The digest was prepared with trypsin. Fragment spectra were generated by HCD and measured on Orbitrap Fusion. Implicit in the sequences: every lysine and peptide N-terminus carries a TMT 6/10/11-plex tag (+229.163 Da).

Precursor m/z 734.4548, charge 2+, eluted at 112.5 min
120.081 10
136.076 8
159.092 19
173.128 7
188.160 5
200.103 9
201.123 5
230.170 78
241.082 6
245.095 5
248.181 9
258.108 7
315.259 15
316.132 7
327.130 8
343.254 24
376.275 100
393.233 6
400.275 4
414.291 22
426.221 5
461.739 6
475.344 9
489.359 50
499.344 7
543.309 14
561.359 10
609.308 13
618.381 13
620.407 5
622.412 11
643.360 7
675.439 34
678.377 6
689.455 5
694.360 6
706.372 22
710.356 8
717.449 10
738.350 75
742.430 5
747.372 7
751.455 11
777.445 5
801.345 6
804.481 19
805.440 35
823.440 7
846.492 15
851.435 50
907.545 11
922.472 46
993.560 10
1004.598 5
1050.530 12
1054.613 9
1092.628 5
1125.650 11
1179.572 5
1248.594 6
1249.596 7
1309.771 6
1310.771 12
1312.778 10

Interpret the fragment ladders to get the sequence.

The 2+ precursor ion, m/z 734.4548, has neutral mass 1466.895 Da.

y ladder (C-terminus first), start = water + proton (19.018):
y1 376.275: +357.257 = K(+229.16)
y2 475.344: +99.069 = V
y3 622.412: +147.068 = F
y4 751.455: +129.043 = E
y? 907.545: +156.090 = a gap, perhaps R, or G + V
y? 1054.613: +147.068 = F
y? 1125.650: +71.037 = A
Beyond the last y ion, up to the whole peptide (MH+): 342.25 = L/I with the terminal +229.16

In the b series, reading runs from the N-terminus and begins at a proton (1.007):
b1 343.254: +342.247 = L/I with the terminal +229.16
b2 414.291: +71.037 = A
b3 561.359: +147.068 = F
b4 618.381: +57.022 = G
b5 717.449: +99.068 = V
b6 846.492: +129.043 = E
b7 993.560: +147.068 = F
b8 1092.628: +99.068 = V
Interval from the last b ion to the full peptide (MH+ less H2O): 357.26 = K(+229.16)

Peptide match LAFGVEFVK; calc. mass 1466.890 Da. The steps do not tell L from I, so the letters chosen there are not shown by the ladders.

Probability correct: 0.99
Peak annotations:
imm(F) 120.081
intact tag 230.170
a1 315.259
b1 343.254
y1 376.275
b2 414.291
y2 475.344
b3 561.359
b4 618.381
y3 622.412
a5 689.455
b5 717.449
y4 751.455
b6 846.492
y6 907.545
b7 993.560
y7 1054.613
b8 1092.628
y8 1125.650